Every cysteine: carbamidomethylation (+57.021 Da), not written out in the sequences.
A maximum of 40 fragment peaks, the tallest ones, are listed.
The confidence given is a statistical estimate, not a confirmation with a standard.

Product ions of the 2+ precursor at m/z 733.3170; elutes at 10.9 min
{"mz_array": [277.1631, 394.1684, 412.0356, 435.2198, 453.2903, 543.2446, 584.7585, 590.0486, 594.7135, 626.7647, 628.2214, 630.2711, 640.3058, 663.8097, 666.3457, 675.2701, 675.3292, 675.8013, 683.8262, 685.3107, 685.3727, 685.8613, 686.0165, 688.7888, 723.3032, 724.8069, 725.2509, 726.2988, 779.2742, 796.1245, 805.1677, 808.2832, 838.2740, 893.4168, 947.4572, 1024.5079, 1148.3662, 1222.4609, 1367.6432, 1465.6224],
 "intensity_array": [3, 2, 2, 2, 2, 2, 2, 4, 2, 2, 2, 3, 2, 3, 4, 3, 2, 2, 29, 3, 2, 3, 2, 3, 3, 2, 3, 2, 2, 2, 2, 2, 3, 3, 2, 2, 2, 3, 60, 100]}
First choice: KENEEEPQS(+79.97)APK
Reliability: weak
Neutral mass: 1464.619 Da
Marked peaks: b5 (630.2711); p-NH3^2 (724.8069); b10 (1222.4609); p (1465.6224)

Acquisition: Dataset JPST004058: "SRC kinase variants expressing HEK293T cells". Organism of origin: Homo sapiens. Sample conditions: strain: HEK293T; material: cell lysate; extract: TiO2 phosphopeptide enrichment. Proteins were subjected to digestion with trypsin.